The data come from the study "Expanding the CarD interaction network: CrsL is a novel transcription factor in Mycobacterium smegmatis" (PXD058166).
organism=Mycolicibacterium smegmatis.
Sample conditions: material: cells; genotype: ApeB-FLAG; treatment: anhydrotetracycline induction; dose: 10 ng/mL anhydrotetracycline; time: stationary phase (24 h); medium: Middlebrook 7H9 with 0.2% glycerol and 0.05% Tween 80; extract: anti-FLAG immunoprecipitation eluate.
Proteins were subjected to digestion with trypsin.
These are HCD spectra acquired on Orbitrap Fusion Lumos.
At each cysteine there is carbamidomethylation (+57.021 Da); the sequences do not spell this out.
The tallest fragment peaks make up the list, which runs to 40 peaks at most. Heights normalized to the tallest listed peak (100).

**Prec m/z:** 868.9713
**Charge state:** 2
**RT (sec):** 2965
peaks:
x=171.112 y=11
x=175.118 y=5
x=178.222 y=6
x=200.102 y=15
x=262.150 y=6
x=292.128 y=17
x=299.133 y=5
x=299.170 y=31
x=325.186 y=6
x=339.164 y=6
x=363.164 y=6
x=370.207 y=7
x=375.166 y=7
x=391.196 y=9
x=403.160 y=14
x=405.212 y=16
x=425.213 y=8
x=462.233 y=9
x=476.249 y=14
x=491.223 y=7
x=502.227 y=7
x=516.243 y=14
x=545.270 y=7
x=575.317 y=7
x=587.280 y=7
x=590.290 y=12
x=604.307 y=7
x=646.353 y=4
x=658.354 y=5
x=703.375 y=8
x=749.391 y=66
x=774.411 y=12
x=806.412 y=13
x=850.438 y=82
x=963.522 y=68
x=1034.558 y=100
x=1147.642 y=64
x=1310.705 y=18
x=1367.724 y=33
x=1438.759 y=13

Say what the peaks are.
175.118  y(1)
262.150  y(2)
425.213  y(3)
749.391  y(6)
850.438  y(7)
963.522  y(8)
1034.558  y(9)
1147.642  y(10)
1310.705  y(11)
1367.724  y(12)
1438.759  y(13)
171.112  b(2)
299.170  b(3)
370.207  b(4)
590.290  b(6)
703.375  b(7)
774.411  b(8)
200.102  AQ internal
292.128  AGY internal
325.186  PNL internal
391.196  NLY internal
405.212  AGYL internal

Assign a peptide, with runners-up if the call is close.
  VAQAGYLAITPNLYSR (99%)

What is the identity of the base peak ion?
It is y(9) at m/z 1034.558: the last 9 residues (AITPNLYSR), charge 1+.

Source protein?
Dienelactone hydrolase (MSMEI_2383, I7G6M0), residues 48 to 63.